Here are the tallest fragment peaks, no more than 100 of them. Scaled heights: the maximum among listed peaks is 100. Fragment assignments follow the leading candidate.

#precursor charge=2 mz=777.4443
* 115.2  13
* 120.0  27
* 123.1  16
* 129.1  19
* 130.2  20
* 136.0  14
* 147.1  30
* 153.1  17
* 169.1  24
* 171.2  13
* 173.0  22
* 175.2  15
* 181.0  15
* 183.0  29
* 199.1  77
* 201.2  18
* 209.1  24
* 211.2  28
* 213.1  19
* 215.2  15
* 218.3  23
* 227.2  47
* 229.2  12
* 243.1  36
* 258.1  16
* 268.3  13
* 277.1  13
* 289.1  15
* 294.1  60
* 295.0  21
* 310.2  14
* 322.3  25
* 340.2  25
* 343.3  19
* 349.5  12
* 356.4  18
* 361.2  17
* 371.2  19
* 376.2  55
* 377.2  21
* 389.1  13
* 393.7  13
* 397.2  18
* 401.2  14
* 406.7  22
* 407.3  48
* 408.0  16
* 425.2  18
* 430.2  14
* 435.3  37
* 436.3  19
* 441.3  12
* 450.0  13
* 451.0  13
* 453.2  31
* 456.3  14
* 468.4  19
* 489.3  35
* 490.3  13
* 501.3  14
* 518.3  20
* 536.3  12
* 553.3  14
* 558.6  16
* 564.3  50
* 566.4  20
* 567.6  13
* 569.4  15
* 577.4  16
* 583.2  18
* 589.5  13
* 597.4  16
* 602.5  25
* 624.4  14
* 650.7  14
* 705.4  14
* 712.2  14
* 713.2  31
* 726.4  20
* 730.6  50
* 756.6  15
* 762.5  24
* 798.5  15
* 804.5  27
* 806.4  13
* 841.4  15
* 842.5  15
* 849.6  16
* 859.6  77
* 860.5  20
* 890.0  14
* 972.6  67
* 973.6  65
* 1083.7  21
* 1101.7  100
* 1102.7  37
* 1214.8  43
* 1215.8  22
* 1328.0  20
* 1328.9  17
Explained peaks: 129.1 = y1-H2O; 147.1 = y1; 199.1 = a2; 201.2 = y2-NH3; 209.1 = b2-H2O; 218.3 = y2; 227.2 = b2; 289.1 = y3; 322.3 = b3-H2O; 340.2 = b3; 376.2 = y4; 430.2 = y8 2+; 435.3 = b4-H2O; 453.2 = b4; 489.3 = y5; 490.3 = y5 isotope; 564.3 = b5-H2O; 602.5 = y6; 713.2 = y13 2+; 730.6 = y7; 806.4 = b7-H2O; 859.6 = y8; 860.5 = y8 isotope; 972.6 = y9; 1083.7 = y10-H2O; 1101.7 = y10; 1102.7 = y10 isotope; 1214.8 = y11; 1215.8 = y11 isotope
Call: EPLLEIEQILSAAK
Confidence: very strong
Share of listed intensity explained: 44%; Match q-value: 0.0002; Source protein: Biotin synthase (bioB, P57378); Protein positions: 71-84; Observed mass: 1552.874 Da; Order not fixed by the main ion series: none

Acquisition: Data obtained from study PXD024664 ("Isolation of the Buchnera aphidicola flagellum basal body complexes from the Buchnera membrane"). In terms of species, the sample is from Buchnera aphidicola str. APS (Acyrthosiphon pisum). The protease here was trypsin. The peptides were measured on Orbitrap Fusion. Low-resolution MS/MS; allow 0.5 m/z on fragment masses.